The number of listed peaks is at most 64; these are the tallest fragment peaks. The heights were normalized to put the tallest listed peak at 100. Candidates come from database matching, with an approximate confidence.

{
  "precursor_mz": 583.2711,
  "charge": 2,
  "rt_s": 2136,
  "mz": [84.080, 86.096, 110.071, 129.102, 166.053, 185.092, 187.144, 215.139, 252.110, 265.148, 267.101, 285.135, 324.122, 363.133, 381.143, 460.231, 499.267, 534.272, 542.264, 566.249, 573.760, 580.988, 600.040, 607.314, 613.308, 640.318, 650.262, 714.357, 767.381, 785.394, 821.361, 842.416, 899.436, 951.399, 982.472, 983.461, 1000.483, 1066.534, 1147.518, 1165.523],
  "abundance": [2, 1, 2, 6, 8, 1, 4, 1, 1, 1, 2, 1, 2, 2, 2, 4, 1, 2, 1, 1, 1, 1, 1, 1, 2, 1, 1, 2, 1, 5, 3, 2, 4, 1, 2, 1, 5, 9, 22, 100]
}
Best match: TLFHNTAGGTM(ox) (confidence 0.99)
Mass error: +3.7 ppm; Intensity explained: 71%; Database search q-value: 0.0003; Protein: Nuclear factor of activated T-cells 5 (NFAT5, O94916); Position in protein: 1420-1430; Precursor neutral mass: 1164.528 Da
Fragment assignments: prec = 1165.523 | y1 = 166.053 | b10 = 1000.483 | b7 = 785.394 | a2 = 187.144 | b9 = 899.436 | b8 = 842.416 | Imm-H = 110.071 | b10-H2O = 982.472 | b6 = 714.357 | b5 = 613.308 | y4 = 381.143 | y4-H2O = 363.133 | y3 = 324.122 | y2 = 267.101 | b2 = 215.139 | b10-NH3 = 983.461 | y9 = 951.399 | b7-H2O = 767.381 | Imm-L/I = 86.096 | b4 = 499.267

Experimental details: Material from Homo sapiens was analysed. Experimental condition: run type: fraction series; strain: SK-N-MC expressing HLA-A*02:01; material: cells; health: Ewing sarcoma; treatment: untreated; extract: HLA class I peptides (bb7.2 immunoprecipitation); fraction: 7. Enzyme field: none; sample not digested. The data come from Orbitrap Fusion.